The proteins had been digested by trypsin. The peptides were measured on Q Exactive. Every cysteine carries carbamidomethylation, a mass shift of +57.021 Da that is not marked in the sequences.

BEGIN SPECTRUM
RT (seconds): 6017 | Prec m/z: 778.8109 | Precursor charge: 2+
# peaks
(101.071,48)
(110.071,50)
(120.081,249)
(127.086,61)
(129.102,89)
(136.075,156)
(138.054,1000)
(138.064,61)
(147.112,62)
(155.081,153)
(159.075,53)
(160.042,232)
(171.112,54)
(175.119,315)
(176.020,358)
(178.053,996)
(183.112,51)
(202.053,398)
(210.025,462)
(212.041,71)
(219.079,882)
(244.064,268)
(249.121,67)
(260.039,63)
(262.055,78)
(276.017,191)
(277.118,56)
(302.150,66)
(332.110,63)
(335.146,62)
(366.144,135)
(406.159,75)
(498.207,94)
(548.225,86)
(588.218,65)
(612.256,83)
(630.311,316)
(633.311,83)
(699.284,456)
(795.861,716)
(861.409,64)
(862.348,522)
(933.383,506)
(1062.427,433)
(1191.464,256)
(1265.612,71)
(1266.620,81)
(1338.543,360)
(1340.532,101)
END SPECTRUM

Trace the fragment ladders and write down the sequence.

With a charge of 2+, the precursor at m/z 778.8109 amounts to 1555.607 Da as a neutral molecule.

y series | from C-terminus | start H2O + H+ (19.018):
y1 175.119: +156.101 = R
y2 335.146: +160.027 = C(+57.02)
y3 498.207: +163.061 = Y
y4 612.256: +114.049 = N
y5 699.284: +87.028 = S
y6 862.348: +163.064 = Y
y7 933.383: +71.035 = A
y8 1062.427: +129.044 = E
y9 1191.464: +129.037 = E
y10 1338.543: +147.079 = F
Step from the last y ion to MH+: 218.07 = tentatively A + M(+15.99), or M + S, order unknown

With a proton (1.007) as the starting point, the b ladder from the N-terminus reads:
b2 219.079: +218.072 = tentatively A + M(+15.99), or M + S, order unknown
b3 366.144: +147.065 = F

Sequence with mass gaps: [218.072 Da]FEEAYSNYCR.

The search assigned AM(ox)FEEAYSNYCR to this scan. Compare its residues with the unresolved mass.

218.072 Da is AM(ox), whose residues add up to 218.073.
Calculated mass 1555.607 Da; observed 1555.607 Da.

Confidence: 99%
Assigned peaks:
120.081 F immonium
136.075 Y immonium
155.081 b2-CH4SO
175.119 y1
219.079 b2
249.121 int(FE-CO)
277.118 int(FE)
302.150 b3-CH4SO
335.146 y2
366.144 b3
406.159 int(FEE)
498.207 y3
612.256 y4
699.284 y5
862.348 y6
933.383 y7
1062.427 y8
1191.464 y9
1338.543 y10